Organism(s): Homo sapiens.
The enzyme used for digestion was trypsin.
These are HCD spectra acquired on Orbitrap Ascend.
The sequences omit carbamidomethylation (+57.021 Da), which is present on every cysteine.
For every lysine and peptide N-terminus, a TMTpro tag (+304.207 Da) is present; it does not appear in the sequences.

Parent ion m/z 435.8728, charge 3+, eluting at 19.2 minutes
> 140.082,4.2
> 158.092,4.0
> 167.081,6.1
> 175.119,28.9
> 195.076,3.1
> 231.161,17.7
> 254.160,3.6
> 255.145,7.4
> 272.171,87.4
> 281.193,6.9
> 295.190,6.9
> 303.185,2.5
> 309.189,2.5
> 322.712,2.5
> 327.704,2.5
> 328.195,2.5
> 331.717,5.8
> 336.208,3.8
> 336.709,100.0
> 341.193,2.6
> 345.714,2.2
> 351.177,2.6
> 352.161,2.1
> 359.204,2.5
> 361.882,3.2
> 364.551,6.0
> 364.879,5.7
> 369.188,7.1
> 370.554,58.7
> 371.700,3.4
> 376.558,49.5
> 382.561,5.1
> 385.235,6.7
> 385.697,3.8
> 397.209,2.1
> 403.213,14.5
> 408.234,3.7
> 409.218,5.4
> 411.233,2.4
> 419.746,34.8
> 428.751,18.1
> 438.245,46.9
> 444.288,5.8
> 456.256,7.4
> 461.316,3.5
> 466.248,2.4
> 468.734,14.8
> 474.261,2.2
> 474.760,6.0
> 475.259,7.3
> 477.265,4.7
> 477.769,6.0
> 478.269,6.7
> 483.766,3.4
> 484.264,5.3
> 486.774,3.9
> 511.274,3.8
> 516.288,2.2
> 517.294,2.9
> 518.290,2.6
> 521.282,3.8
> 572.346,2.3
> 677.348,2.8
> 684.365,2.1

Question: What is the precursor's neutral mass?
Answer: Using (m/z − 1.00728) × 3, the mass is 1304.597 Da.

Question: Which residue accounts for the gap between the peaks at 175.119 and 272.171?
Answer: With a residue mass of 97.053, proline (P) matches the gap of 97.052.

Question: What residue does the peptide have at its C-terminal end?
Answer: It is arginine (R).

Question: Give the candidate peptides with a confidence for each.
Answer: RQT(ph)PS(ph)PR
Conf.: 99%
Runners-up: none

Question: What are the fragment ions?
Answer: 175.119 y1, 272.171 y2, 461.316 b1, 231.161 b1²⁺, 295.190 b2²⁺, 385.697 b3²⁺, 158.092 y1-NH3, 254.160 y2-H2O, 255.145 y2-NH3, 341.193 y3-H3PO4, 438.245 y4-H3PO4, 572.346 b2-NH3, 336.709 b3-H3PO4²⁺, 385.235 b4-H3PO4²⁺, 468.734 b5-H3PO4²⁺, 403.213 precursor-H3PO4³⁺

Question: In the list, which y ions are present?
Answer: y1 and y2.

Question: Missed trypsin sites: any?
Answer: The count is 1, after R1.